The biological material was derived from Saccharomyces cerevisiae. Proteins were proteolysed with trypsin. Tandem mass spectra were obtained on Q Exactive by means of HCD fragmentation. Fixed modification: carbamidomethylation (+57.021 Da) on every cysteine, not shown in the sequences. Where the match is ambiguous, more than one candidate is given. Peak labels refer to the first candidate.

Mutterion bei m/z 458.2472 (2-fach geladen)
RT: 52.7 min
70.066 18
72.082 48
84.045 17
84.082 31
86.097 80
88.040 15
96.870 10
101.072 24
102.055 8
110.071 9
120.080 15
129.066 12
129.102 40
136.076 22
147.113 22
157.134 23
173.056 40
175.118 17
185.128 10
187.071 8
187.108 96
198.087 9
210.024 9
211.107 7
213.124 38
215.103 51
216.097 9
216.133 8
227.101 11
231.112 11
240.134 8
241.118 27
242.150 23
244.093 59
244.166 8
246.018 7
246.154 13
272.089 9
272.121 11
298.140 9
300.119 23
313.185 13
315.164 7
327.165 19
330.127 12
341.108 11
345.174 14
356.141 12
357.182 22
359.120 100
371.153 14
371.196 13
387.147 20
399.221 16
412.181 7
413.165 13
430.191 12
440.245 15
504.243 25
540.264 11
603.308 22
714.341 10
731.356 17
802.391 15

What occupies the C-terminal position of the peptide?
Arginine, symbol R.

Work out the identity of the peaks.
72.082	V immonium
84.045	E-H2O immonium
86.097	L/I immonium
101.072	Q immonium
102.055	E immonium
157.134	a2
175.118	y1
185.128	b2
246.154	y2
313.185	b3
330.127	int EEA
357.182	y3-H2O
504.243	y4
603.308	y5
714.341	y6-NH3
731.356	y6
802.391	y7

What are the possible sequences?
LAQVEEAR
Conf.: confident, 99%

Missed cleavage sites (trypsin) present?
Zero.

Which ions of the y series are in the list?
y1, y2, y4, y5, y6 and y7.

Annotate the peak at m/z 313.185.
m/z 313.185 is b3: the first 3 residues (LAQ), charge 1+.